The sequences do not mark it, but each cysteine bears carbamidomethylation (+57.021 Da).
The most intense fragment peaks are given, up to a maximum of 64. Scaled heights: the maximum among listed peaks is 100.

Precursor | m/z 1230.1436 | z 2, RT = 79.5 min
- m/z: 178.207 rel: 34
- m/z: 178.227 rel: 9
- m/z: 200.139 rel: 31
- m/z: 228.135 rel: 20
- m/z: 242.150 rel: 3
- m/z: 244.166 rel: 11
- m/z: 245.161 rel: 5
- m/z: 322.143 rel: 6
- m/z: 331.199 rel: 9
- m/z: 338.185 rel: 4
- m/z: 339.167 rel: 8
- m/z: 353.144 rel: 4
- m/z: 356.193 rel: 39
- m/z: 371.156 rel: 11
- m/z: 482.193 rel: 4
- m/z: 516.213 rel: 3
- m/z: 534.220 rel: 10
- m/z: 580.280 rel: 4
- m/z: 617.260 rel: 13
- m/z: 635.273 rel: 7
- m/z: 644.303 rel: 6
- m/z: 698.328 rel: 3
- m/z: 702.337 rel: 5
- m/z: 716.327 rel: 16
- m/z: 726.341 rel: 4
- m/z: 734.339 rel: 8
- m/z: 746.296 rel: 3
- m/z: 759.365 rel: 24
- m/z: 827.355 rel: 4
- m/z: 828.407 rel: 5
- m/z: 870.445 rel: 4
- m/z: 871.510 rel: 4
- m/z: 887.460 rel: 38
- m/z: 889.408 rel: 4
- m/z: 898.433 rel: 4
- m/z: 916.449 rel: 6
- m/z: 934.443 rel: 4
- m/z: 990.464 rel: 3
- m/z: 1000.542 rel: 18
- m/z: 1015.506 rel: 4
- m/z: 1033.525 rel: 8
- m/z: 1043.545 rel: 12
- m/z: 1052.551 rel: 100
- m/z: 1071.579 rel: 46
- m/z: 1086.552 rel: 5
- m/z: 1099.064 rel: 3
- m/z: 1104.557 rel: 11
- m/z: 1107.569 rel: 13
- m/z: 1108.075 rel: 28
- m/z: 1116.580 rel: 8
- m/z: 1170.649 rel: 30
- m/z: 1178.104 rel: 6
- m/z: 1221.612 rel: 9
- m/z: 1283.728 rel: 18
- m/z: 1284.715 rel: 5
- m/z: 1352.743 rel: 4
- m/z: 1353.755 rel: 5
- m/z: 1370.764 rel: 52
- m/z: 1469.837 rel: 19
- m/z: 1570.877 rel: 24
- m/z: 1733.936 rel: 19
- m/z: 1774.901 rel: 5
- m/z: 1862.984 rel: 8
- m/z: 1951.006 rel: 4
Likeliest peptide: NLQPGSEYTVSLVAIKGNQESPK (99%)
Chemical formula: C107H175N29O37 | Bond coverage: 16 of 22 | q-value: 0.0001 | Protein match: Fibronectin (FN1, G7N8U7) | Protein's organism: Macaca mulatta | Residues whose order the peaks leave open: N1-L2, P4-S6, N18-E20, P22-K23
Ions assigned:
ion	m/z
a2	200.139
b2	228.135
internal LQ	242.150
y2	244.166
y3	331.199
b3-H2O	338.185
b3-NH3	339.167
b3	356.193
internal PGSE	371.156
internal PGSEY	534.220
b6-NH3	580.280
y6	702.337
b7	726.341
y7	759.365
y8	887.460
b8	889.408
b9	990.464
y9	1000.542
y20-H2O++	1043.545
y20++	1052.551
y10	1071.579
y21-H2O++	1107.569
y21-NH3++	1108.075
y21++	1116.580
y11	1170.649
y12	1283.728
y13-H2O	1352.743
y13-H2O 13C	1353.755
y13	1370.764
y14	1469.837
y15	1570.877
y16	1733.936
y17	1862.984

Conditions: Organism of origin: Macaca mulatta. Recorded for this sample: material: depleted plasma; health: cortical injury of primary motor cortex; time: 14 days after injury (before second infusion). Proteolysis was carried out with trypsin. MS2 spectra: HCD, acquired on Orbitrap Fusion Lumos.